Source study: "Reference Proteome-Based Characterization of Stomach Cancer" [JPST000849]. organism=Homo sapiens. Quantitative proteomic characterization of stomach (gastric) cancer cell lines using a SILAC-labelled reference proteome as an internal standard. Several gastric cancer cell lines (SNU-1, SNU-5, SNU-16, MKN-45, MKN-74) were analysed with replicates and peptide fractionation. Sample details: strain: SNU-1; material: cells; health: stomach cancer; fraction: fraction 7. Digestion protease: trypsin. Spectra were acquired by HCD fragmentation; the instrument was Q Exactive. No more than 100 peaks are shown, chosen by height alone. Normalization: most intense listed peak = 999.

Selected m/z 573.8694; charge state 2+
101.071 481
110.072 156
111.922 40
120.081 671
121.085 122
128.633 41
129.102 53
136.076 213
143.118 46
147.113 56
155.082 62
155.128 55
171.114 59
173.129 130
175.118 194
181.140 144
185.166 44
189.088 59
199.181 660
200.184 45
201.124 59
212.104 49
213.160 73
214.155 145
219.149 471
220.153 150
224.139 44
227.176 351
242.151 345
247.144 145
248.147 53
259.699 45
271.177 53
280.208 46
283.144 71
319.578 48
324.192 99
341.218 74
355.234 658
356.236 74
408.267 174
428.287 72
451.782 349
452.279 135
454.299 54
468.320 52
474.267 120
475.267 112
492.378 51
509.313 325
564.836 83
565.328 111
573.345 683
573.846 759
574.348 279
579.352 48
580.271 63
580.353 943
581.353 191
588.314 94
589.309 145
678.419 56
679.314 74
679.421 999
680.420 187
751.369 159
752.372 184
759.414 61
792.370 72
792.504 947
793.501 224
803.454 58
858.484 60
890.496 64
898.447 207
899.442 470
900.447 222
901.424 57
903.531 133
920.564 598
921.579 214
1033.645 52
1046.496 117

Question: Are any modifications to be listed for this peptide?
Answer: Yes, it carries a heavy SILAC label on R11.

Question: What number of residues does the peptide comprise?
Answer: The peptide is 11 residues long.

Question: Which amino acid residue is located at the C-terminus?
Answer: Arginine, symbol R.

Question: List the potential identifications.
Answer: ILQLVATGAVR[Label:13C(6)], 99%

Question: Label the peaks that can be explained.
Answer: imm Q = 101.071, internal-VA-CO = 143.118, internal-VA = 171.114, y1 = 181.140, internal-LV-CO = 185.166, a2 = 199.181, a2 iso1 = 200.184, internal-LV = 213.160, internal-LQ-CO = 214.155, b2 = 227.176, internal-LQ = 242.151, y2 = 280.208, internal-QLV = 341.218, b3 = 355.234, b3 iso1 = 356.236, y4 = 408.267, y9-H2O²⁺ = 451.782, b4 = 468.320, y5 = 509.313, y6 = 580.353, y6 iso1 = 581.353, y7 = 679.421, y7 iso1 = 680.420, y8 = 792.504, y8 iso1 = 793.501, y9-NH3 = 903.531, y9 = 920.564, y10 = 1033.645